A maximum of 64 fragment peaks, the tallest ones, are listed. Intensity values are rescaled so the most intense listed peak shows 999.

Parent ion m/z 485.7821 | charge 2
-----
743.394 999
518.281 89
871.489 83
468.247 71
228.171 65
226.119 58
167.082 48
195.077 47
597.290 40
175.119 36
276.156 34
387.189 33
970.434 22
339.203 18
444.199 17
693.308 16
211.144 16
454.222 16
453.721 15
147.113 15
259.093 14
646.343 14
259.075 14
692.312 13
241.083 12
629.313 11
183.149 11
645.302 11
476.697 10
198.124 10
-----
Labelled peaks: 147.11 y1 +K | 743.39 y7 | 871.49 y8 +K | 228.17 b2 +VK | 211.14 b2-NH3
Assignment: VKSEPVSPK
Assignment confidence: probable
Chemical formula: C43H75N11O14
Matched intensity: 63%
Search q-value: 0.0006
From protein: Chromodomain-helicase-DNA-binding protein 9 (Chd9, Q8BYH8)
Position in protein: 2072-2080
Species: Mus musculus

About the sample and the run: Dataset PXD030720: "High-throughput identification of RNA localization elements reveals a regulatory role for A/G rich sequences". Organism(s): Mus musculus. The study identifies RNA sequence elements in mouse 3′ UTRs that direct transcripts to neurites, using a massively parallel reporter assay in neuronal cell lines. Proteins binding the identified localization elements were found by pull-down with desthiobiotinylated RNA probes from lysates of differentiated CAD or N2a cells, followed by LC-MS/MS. Desthiobiotinylated in vitro transcribed RNA probes on streptavidin beads incubated with differentiated CAD or N2a cell lysate; eluates TCA-precipitated, microwave-assisted trypsin digestion; nanoAcquity UPLC with Q Exactive, HCD; MaxQuant label-free. Proteins were subjected to digestion with trypsin. MS used: Q Exactive HF. The peak lists were processed by MaxQuant, which moves fragments of known charge to their 1+ m/z.